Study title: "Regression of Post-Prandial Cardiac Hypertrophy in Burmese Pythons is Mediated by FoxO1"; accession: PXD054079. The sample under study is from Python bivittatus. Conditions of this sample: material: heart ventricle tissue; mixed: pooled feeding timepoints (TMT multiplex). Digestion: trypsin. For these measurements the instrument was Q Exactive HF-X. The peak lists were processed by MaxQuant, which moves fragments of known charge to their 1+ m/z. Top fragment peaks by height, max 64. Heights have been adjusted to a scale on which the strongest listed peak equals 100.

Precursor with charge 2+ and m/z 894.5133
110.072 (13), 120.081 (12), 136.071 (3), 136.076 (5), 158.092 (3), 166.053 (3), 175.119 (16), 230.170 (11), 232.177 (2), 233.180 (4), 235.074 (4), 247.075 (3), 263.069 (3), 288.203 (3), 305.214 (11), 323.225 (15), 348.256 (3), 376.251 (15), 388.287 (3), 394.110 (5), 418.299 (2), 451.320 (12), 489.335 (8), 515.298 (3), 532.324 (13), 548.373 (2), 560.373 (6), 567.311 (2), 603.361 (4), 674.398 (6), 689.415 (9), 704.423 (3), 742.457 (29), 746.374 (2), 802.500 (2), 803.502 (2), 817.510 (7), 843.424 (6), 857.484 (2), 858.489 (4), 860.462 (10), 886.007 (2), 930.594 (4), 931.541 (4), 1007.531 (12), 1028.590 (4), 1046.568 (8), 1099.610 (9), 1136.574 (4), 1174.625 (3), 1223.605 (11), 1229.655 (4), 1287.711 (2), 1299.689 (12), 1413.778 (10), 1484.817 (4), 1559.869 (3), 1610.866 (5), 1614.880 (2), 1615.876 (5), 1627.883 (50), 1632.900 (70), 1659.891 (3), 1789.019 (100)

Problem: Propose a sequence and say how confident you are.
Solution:
  [TMTpro]-ALAELEDQLVNLR, probability 99%

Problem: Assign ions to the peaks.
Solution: 158.092: y1-NH3+ | 175.119: y1+ | 288.203: y2+ | 305.214: intact tag | 348.256: a1+ | 376.251: b1+ | 489.335: b2+ | 560.373: b3+ | 689.415: b4+ | 742.457: y6+ | 802.500: b5+ | 857.484: y7+ | 886.007: parent-NH3++ | 931.541: b6+ | 1046.568: b7+ | 1099.610: y9+ | 1174.625: b8+ | 1287.711: b9+ | 1299.689: y11+

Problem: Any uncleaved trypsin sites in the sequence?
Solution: Count: 0.

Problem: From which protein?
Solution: Nesprin-1 isoform X2 (SYNE1, A0A9F5IQ97), residues 4623 to 4635.

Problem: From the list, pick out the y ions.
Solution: y1, y2, y6, y7, y9 and y11.

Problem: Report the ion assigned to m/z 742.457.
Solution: The ion at m/z 742.457 is y6+, corresponding to the last 6 residues (QLVNLR), charge 1+.